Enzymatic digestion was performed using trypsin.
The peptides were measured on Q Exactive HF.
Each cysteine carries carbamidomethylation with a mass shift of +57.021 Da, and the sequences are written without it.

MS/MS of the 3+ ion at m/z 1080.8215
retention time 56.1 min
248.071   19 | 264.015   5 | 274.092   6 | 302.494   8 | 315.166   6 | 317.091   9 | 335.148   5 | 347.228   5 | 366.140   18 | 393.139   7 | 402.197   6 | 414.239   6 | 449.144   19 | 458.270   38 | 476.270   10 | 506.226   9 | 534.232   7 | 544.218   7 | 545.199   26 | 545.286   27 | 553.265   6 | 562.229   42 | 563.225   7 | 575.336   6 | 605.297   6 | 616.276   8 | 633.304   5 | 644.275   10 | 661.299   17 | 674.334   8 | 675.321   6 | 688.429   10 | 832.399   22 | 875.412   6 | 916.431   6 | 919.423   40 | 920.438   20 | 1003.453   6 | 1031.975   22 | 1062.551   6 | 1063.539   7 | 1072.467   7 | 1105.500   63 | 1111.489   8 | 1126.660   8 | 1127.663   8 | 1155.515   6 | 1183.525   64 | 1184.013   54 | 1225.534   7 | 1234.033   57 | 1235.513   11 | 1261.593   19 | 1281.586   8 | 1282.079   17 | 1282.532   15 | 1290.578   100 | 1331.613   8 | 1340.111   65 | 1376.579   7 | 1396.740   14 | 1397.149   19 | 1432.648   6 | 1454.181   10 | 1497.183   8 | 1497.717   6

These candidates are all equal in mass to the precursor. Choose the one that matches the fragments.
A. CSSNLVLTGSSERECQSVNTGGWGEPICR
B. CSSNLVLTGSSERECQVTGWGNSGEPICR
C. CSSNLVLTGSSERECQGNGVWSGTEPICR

Pick C, CSSNLVLTGSSERECQGNGVWSGTEPICR. Matching b and y ions: 17 for A, 16 for B and 21 for C.

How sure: confident
Labelled peaks: {"y23(2+)": 1290.578, "y24(2+)": 1340.111, "y21(2+)": 1183.525, "y9": 1105.500, "y22(2+)": 1234.033, "b5": 562.229, "y8": 919.423, "y4": 545.286, "b5-NH3": 545.199, "y7": 832.399, "y11": 1261.593, "b2": 248.071, "b4": 449.144, "y23-NH3(2+)": 1282.079, "b6": 661.299, "b6-NH3": 644.275, "b3-H2O": 317.091, "y27(2+)": 1497.183, "y23-H2O(2+)": 1281.586, "y19(2+)": 1111.489, "y5": 674.334, "y24-NH3(2+)": 1331.613, "a5": 534.232, "y22-NH3(2+)": 1225.534, "b5-H2O": 544.218, "y13": 1432.648, "internal SSNL": 402.197, "y17(2+)": 1003.453, "y9(2+)": 553.265, "b8": 875.412, "internal SNL": 315.166, "a6": 633.304, "y2": 335.148}